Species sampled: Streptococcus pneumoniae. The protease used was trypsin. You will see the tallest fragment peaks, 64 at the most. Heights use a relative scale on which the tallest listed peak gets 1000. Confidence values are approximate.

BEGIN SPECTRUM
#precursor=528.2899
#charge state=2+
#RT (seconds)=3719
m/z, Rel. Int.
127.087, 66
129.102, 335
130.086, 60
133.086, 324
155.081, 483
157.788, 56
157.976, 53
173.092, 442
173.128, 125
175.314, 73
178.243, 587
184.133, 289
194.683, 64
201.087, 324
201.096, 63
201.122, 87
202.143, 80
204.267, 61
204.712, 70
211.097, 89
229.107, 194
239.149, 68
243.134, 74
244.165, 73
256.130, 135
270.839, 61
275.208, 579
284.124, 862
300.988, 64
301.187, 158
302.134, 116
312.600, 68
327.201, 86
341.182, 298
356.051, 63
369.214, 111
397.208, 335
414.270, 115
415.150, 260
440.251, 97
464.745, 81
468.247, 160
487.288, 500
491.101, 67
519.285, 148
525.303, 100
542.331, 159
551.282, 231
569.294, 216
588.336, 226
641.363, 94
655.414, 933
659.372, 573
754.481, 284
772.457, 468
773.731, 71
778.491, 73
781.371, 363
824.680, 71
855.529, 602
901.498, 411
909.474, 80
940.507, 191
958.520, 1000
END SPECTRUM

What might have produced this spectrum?
PGELATPDKK, 0.99

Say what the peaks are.
127.087,a2
129.102,y1-H2O
130.086,y1-NH3
155.081,b2
173.092,int AT
243.134,int EL
256.130,a3
275.208,y2
284.124,b3
341.182,int PDK
369.214,a4
397.208,b4
440.251,a5
468.247,b5
487.288,y4
519.285,p-H2O++
551.282,b6-H2O
569.294,b6
588.336,y5
641.363,y6-H2O
659.372,y6
772.457,y7
781.371,b8
901.498,y8
909.474,b9
940.507,y9-H2O
958.520,y9

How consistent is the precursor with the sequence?
Calc. m/z 528.2902, error -0.6 ppm.